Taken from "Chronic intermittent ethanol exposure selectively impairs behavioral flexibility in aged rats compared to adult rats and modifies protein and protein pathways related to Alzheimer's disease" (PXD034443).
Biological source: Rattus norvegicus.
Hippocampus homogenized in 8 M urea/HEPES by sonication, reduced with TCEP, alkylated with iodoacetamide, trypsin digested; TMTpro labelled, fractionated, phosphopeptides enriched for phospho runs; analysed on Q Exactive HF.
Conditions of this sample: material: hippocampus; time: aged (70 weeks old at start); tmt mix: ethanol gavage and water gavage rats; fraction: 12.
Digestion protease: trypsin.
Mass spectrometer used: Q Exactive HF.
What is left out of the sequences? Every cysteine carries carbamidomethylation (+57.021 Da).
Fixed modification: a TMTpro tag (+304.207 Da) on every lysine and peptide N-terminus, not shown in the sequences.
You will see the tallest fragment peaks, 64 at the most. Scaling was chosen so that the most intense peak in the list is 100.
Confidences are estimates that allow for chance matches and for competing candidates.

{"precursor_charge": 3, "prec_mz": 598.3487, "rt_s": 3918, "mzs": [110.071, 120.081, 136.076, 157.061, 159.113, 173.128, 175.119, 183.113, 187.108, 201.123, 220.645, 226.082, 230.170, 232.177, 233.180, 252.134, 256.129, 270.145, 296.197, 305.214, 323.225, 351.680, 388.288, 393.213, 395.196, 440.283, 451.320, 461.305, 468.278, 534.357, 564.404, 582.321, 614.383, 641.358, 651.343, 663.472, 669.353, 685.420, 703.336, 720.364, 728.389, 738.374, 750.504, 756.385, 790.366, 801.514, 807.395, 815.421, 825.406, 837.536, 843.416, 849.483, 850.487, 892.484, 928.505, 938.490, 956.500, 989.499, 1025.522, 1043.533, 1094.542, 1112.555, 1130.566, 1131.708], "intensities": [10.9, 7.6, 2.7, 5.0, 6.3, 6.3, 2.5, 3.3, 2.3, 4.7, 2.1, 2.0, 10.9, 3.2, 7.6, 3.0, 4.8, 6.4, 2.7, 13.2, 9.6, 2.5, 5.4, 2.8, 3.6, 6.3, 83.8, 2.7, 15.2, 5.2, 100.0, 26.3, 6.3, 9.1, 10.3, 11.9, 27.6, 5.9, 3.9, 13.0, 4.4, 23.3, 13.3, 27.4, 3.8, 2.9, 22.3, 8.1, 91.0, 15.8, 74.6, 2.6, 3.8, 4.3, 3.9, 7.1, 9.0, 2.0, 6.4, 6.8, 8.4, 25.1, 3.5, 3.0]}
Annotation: 451.320 -> y1 +K, 564.404 -> y2 +L, 663.472 -> y3 +V, 750.504 -> y4 +S, 837.536 -> y5 +S, 468.278 -> b1 +Y, 582.321 -> b2 +N, 669.353 -> b3 +S, 756.385 -> b4 +S, 843.416 -> b5 +S, 956.500 -> b6 +I, 1043.533 -> b7 +S, 1130.566 -> b8 +S, 651.343 -> b3-H2O, 738.374 -> b4-H2O, 825.406 -> b5-H2O, 938.490 -> b6-H2O, 1025.522 -> b7-H2O, 1112.555 -> b8-H2O, 440.283 -> a1, 641.358 -> a3, 728.389 -> a4, 815.421 -> a5, 928.505 -> a6, 159.113 -> internal-SV-CO, 173.128 -> internal-SI-CO, 183.113 -> internal-SI-H2O, 187.108 -> internal-SV, 201.123 -> internal-SI, 136.076 -> imm. Y, 305.214 -> whole tag
Proposed peptide: YNSSSISSVLK
Match confidence: 99%
Close rivals: none close
Formula: C67[13C]14H135N15[15N]4O25
Monoisotopic mass: 1792.0228 Da